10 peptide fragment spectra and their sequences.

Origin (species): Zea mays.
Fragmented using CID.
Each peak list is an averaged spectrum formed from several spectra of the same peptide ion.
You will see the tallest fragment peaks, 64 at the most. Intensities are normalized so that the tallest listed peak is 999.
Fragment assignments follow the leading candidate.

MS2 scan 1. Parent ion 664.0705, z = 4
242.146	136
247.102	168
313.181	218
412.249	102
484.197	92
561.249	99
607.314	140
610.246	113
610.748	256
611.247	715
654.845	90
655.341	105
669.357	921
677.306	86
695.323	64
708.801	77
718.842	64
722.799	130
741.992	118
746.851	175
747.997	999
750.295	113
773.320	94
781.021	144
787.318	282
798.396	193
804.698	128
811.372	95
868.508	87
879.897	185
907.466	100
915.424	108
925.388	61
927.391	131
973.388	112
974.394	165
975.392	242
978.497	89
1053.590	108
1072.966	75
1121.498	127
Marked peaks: 669.357 -> y7, 798.396 -> y8, 746.851 -> y16²⁺, 811.372 -> y17²⁺, 879.897 -> y18²⁺, 915.424 -> y19²⁺, 677.306 -> y21³⁺, 1072.966 -> y22²⁺, 1121.498 -> y23²⁺, 747.997 -> y23³⁺, 781.021 -> y24³⁺, 804.698 -> y25³⁺, 242.146 -> b3, 313.181 -> b4, 412.249 -> b5, 484.197 -> internal PDAEA
Candidate sequences:
1. AAVAVPDAEAHEGPSSGTAHEPSAAPAR, 90%
Calculated mass: 2652.2528 Da; Cleavages seen: 11 of 27

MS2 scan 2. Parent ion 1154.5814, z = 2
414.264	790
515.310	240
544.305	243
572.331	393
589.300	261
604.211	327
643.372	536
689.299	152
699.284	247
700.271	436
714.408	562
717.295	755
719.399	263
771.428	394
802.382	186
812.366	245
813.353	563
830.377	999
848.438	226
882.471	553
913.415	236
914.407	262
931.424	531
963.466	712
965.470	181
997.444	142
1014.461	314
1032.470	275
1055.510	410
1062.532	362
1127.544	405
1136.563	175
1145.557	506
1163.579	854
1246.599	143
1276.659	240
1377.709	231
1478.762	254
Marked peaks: 414.264 -> y4, 515.310 -> y5, 572.331 -> y6, 719.399 -> y7, 848.438 -> y8, 963.466 -> y9, 1062.532 -> y10, 1163.579 -> y11, 1276.659 -> y12, 1377.709 -> y13, 1478.762 -> y14, 604.211 -> b6, 717.295 -> b7, 830.377 -> b8, 931.424 -> b9, 1032.470 -> b10, 1145.557 -> b11, 1246.599 -> b12, 699.284 -> b7-H2O, 700.271 -> b7-NH3, 812.366 -> b8-H2O, 813.353 -> b8-NH3, 913.415 -> b9-H2O, 1014.461 -> b10-H2O, 1127.544 -> b11-H2O, 689.299 -> a7, 802.382 -> a8, 914.407 -> b9-H2O isotope
Candidate sequences:
1. ANSESDLLTTITVDEFGTPGLK, 99%
Calculated mass: 2307.1482 Da; Cleavages seen: 13 of 21

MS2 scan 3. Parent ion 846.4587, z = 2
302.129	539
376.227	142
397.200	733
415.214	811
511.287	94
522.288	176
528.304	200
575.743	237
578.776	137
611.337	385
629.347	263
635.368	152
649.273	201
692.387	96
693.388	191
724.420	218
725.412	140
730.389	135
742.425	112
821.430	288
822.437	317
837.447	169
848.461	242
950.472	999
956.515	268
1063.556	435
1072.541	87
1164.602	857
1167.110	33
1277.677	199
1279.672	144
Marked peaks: 522.288 -> y4, 635.368 -> y5, 692.387 -> y6, 821.430 -> y7, 950.472 -> y8, 1063.556 -> y9, 1164.602 -> y10, 1277.677 -> y11, 302.129 -> b3, 415.214 -> b4, 629.347 -> b6, 742.425 -> b7, 397.200 -> b4-H2O, 611.337 -> b6-H2O, 724.420 -> b7-H2O, 837.447 -> parent-H2O²⁺, 725.412 -> b7-H2O isotope
Candidate sequences:
1. DVSLLTIEEGIFEVK, 99%
Calculated mass: 1690.9029 Da; Cleavages seen: 9 of 14

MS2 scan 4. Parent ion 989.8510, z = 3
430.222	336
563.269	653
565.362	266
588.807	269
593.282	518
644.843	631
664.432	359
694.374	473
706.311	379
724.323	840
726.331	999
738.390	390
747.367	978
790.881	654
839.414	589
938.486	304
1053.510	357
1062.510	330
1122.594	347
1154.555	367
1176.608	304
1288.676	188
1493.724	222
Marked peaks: 563.269 -> y5, 726.331 -> y6, 839.414 -> y7, 938.486 -> y8, 1053.510 -> y9, 1154.555 -> y10, 1493.724 -> y13, 747.367 -> y13²⁺, 790.881 -> y14²⁺, 1122.594 -> y21²⁺, 430.222 -> b5, 593.282 -> b6, 724.323 -> b7, 1062.510 -> b11, 1288.676 -> b13, 706.311 -> b7-H2O, 565.362 -> internal PIGAIL
Candidate sequences:
1. ALSSAYMPIGAILVSPEITDVIYSQSNK, 90%
Calculated mass: 2966.5311 Da; Cleavages seen: 13 of 27

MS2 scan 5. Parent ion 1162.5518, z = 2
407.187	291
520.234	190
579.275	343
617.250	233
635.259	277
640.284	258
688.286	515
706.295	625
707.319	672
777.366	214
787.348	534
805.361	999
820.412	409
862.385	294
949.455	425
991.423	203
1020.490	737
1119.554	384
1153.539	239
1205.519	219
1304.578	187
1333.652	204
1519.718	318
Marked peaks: 407.187 -> y3, 579.275 -> y5, 820.412 -> y7, 949.455 -> y8, 1020.490 -> y9, 1119.554 -> y10, 1333.652 -> y12, 1519.718 -> y14, 520.234 -> b5, 635.259 -> b6, 706.295 -> b7, 805.361 -> b8, 862.385 -> b9, 991.423 -> b10, 1205.519 -> b12, 1304.578 -> b13, 617.250 -> b6-H2O, 688.286 -> b7-H2O, 787.348 -> b8-H2O, 777.366 -> a8, 1153.539 -> parent-H2O²⁺
Candidate sequences:
1. AFSVDDAVGEDVVAELQTAMEK, 99%
Calculated mass: 2323.0890 Da; Cleavages seen: 12 of 21

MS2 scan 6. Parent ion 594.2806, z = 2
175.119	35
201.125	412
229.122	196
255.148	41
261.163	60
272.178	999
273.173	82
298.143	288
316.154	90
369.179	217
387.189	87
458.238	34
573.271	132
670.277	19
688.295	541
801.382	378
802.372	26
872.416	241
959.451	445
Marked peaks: 175.119 -> y1, 272.178 -> y2, 458.238 -> y4, 573.271 -> y5, 688.295 -> y6, 872.416 -> y8, 959.451 -> y9, 229.122 -> b2, 316.154 -> b3, 387.189 -> b4, 801.382 -> b8, 255.148 -> y2-NH3, 670.277 -> y6-H2O, 298.143 -> b3-H2O, 369.179 -> b4-H2O, 201.125 -> a2, 802.372 -> b8 isotope
Candidate sequences:
1. DLSAIDDADPR, 99%
Calculated mass: 1186.5466 Da; Cleavages seen: 9 of 10

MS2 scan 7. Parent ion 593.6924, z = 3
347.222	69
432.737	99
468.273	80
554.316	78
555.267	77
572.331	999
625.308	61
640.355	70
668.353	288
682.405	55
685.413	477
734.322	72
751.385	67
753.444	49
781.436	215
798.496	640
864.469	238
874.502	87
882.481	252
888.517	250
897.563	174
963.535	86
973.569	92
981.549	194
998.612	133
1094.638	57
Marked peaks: 347.222 -> y3, 572.331 -> y5, 685.413 -> y6, 798.496 -> y7, 897.563 -> y8, 998.612 -> y9, 555.267 -> b5, 668.353 -> b6, 781.436 -> b7, 882.481 -> b8, 981.549 -> b9, 1094.638 -> b10, 554.316 -> y5-H2O, 864.469 -> b8-H2O, 432.737 -> b8-H2O²⁺, 963.535 -> b9-H2O, 640.355 -> a6, 753.444 -> a7, 468.273 -> internal KPEL
Candidate sequences:
1. AEKPELLTVILPQSLK, 99%
Calculated mass: 1778.0553 Da; Cleavages seen: 8 of 15

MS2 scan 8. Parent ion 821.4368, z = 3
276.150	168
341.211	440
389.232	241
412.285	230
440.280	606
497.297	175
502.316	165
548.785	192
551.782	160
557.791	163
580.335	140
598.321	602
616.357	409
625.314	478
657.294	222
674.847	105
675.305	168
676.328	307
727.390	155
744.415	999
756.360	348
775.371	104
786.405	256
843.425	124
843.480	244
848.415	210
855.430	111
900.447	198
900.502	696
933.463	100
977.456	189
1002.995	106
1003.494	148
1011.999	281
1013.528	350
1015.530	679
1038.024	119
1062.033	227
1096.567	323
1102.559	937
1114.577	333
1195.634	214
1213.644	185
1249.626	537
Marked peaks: 276.150 -> y2, 389.232 -> y3, 502.316 -> y4, 616.357 -> y5, 744.415 -> y6, 843.480 -> y7, 900.502 -> y8, 1015.530 -> y9, 1102.559 -> y10, 551.782 -> y10²⁺, 1249.626 -> y11, 625.314 -> y11²⁺, 674.847 -> y12²⁺, 1011.999 -> y20²⁺, 341.211 -> b4, 440.280 -> b5, 497.297 -> b6, 786.405 -> b9, 843.425 -> b10, 900.447 -> b11, 1013.528 -> b12, 1114.577 -> b13, 1213.644 -> b14, 727.390 -> y6-NH3, 1002.995 -> y20-H2O²⁺, 580.335 -> b7-H2O, 1096.567 -> b13-H2O, 1195.634 -> b14-H2O, 412.285 -> a5, 1003.494 -> y20-H2O²⁺ isotope
Candidate sequences:
1. AGVLVGTGMGGLTVFSDGVQNLIEK, 99%
Calculated mass: 2461.2887 Da; Cleavages seen: 18 of 24

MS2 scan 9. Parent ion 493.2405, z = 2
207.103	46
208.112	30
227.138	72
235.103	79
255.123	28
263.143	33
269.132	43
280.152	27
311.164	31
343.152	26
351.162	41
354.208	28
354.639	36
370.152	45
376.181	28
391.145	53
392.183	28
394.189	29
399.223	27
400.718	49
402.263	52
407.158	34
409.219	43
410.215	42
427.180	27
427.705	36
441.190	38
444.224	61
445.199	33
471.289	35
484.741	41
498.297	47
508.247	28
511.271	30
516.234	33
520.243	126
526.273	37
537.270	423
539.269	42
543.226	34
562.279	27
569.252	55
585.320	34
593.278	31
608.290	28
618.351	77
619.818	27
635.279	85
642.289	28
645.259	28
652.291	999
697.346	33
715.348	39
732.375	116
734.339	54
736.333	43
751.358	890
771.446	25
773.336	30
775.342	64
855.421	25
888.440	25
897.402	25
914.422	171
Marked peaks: 409.219 -> y3, 537.270 -> y4, 269.132 -> y4²⁺, 652.291 -> y5, 751.358 -> y6, 376.181 -> y6²⁺, 914.422 -> y7, 235.103 -> b2, 392.183 -> y3-NH3, 520.243 -> y4-NH3, 635.279 -> y5-NH3, 734.339 -> y6-NH3, 897.402 -> y7-NH3, 207.103 -> a2, 343.152 -> internal VDQ
Candidate sequences:
1. AYVDQFSR, 99%
Calculated mass: 984.4665 Da; Cleavages seen: 5 of 7

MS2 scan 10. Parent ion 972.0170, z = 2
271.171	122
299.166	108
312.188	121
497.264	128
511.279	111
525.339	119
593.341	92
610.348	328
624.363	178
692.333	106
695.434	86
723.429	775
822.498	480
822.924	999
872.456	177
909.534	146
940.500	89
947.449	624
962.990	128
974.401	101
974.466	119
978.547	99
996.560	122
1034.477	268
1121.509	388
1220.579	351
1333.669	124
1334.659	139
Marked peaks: 692.333 -> y6, 947.449 -> y9, 1034.477 -> y10, 1121.509 -> y11, 1220.579 -> y12, 1333.669 -> y13, 822.924 -> y16²⁺, 872.456 -> y17²⁺, 299.166 -> b4, 497.264 -> b6, 610.348 -> b7, 723.429 -> b8, 822.498 -> b9, 909.534 -> b10, 996.560 -> b11, 978.547 -> b11-H2O, 271.171 -> a4, 695.434 -> a8, 962.990 -> parent-H2O²⁺, 312.188 -> internal PTL, 1334.659 -> y13 isotope
Candidate sequences:
1. AGAVPTLIVSSPSAAEAVM[Oxidation]R, 90%
Calculated mass: 1942.0194 Da; Cleavages seen: 9 of 19